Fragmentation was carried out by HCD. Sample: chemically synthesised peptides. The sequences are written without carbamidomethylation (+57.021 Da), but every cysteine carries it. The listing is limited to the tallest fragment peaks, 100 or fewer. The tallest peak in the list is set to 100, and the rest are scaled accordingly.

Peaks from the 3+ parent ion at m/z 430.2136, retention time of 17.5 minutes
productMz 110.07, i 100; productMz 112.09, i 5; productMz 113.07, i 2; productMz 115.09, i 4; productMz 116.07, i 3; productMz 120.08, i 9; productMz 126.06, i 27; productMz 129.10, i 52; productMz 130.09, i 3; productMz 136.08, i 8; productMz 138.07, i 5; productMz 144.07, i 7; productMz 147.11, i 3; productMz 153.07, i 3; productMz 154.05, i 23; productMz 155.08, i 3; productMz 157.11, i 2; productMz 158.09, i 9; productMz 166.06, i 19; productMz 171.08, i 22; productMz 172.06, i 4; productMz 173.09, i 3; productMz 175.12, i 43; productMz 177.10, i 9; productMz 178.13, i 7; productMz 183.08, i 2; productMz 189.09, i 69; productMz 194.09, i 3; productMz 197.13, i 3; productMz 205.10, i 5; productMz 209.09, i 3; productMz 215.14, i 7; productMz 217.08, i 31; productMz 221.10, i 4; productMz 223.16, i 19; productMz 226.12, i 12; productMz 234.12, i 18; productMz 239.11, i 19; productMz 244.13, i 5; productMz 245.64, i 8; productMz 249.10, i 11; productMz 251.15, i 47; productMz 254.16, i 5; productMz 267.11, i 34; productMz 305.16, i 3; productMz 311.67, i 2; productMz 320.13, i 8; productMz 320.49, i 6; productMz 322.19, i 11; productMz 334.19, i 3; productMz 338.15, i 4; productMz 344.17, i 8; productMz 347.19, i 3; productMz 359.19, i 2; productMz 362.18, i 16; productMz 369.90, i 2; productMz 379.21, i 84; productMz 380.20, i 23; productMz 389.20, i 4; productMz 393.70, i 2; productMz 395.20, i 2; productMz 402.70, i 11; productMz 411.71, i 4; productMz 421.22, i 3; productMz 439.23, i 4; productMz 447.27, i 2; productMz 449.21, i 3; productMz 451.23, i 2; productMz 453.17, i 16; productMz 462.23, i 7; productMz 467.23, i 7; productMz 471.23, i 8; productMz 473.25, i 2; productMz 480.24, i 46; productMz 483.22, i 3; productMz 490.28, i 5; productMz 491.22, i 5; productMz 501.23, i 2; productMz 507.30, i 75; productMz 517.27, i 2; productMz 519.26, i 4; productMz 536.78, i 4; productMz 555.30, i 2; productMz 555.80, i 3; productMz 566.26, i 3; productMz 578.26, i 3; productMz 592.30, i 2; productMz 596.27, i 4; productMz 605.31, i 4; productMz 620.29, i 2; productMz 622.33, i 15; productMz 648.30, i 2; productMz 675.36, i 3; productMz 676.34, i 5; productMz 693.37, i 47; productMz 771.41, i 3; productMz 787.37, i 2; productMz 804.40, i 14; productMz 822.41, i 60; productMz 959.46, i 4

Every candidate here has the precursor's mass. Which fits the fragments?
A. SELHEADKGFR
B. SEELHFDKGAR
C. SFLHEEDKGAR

SELHEADKGFR, choice A. Count the b and y ions that match: 16 for A, 6 for B and 4 for C.

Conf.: almost certain, 99%
Peak assignments:
ion	m/z
imm(H)	110.07
y3	379.21
y4	507.30
a2	189.09
y7	822.41
internal LH	251.15
y6	693.37
y8++	480.24
y1	175.12
internal HE	267.11
b2	217.08
internal ELH	380.20
internal LH-CO	223.16
internal HE-CO	239.11
y3-NH3	362.18
internal HEAD	453.17
y5	622.33
y7-H2O	804.40
internal HE-H2O	249.10
y7-H2O++	402.70
y2	322.19
y1-NH3	158.09
internal GF-CO	177.10
imm(F)	120.08
internal HEA-H2O	320.13
y8-H2O++	471.23
y4-NH3++	245.64
b4	467.23
y8+++	320.49
y4-NH3	490.28
internal GF	205.10
y4++	254.16
internal DK	244.13
imm(R-NH3)	112.09
y6-NH3	676.34
y7++	411.71
b5	596.27
a4	439.23
internal HEA	338.15
y9++	536.78
y5-NH3	605.31
y2-NH3	305.16
b5-H2O	578.26
y6++	347.19
b4-H2O	449.21
y6-H2O	675.36
internal LHEA	451.23
y1-H2O	157.11
y10-H2O++	592.30
y5++	311.67